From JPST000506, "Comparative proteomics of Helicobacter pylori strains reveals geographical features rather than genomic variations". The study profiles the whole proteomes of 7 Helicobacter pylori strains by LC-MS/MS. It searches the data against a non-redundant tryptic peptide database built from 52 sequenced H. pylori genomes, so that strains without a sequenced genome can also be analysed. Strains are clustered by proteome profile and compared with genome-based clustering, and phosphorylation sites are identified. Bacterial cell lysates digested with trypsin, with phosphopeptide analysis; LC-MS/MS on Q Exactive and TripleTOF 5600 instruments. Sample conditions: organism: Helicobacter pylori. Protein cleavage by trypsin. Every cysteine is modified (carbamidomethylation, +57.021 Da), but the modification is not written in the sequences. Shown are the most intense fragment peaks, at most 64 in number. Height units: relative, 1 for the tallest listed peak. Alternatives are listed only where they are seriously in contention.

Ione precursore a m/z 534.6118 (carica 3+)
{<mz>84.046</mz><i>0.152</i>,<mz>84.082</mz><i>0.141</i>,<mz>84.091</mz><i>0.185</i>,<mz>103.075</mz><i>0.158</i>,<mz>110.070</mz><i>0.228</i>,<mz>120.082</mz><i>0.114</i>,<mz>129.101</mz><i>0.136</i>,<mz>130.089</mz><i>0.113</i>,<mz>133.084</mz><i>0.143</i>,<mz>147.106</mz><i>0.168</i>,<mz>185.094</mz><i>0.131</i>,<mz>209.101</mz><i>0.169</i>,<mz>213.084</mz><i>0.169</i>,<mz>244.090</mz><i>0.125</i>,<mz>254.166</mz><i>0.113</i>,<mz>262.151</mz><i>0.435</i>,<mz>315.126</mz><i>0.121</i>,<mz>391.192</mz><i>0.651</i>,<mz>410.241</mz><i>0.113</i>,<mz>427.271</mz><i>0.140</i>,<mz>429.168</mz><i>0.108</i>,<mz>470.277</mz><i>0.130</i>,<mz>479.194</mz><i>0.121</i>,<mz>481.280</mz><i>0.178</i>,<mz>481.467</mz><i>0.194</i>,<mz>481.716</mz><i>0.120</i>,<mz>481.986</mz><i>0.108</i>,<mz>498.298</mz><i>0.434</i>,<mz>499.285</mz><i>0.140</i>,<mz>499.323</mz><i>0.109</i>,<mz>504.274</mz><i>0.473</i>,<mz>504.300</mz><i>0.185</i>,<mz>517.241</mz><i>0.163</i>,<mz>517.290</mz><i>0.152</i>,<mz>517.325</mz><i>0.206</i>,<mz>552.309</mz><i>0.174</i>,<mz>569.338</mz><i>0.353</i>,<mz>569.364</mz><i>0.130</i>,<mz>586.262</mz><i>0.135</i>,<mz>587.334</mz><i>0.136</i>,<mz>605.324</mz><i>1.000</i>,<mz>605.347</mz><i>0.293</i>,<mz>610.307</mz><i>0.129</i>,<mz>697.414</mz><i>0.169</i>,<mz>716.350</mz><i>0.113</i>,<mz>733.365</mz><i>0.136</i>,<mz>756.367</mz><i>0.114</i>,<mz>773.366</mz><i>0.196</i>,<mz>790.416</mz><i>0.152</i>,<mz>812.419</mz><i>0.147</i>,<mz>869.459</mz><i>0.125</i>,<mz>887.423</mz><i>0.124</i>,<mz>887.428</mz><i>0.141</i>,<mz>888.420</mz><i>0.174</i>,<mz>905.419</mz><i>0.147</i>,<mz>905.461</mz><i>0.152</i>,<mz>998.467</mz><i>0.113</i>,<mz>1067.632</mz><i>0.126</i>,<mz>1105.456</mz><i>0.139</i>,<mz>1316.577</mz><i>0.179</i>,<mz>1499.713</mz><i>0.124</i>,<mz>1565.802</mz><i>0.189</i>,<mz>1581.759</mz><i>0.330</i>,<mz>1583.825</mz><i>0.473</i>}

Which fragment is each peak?
y2 +SR (262.151), y3 +E (391.192), y4 +L (504.274), y5 +T (605.324), y7 +GQ (790.416), y8 +D (905.419), y9++ +Q (517.241), b4 (427.271), b5 +A (498.298), b6 +A (569.338), b8 +QD (812.419), b9 +G (869.459), y6-NH3 (716.350), y7-NH3 (773.366), y8-H2O (887.423), y8-NH3 (888.420), b4-NH3 (410.241), b5-NH3 (481.280), b6-NH3 (552.309), QD internal (244.090), AQD internal (315.126), QDGQ internal (429.168), K-NH3 immonium (84.082)

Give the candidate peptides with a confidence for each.
KAVQAAQDGQTLESR - very strong

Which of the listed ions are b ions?
b4, b5, b6, b8 and b9.

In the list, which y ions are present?
y2, y3, y4, y5, y7, y8 and y9.

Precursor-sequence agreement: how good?
Theoretical m/z = 534.6129, thus error = -2.1 ppm.

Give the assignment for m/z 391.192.
The peak at m/z 391.192 comes from y3, that is, the last 3 residues (ESR), charge 1+.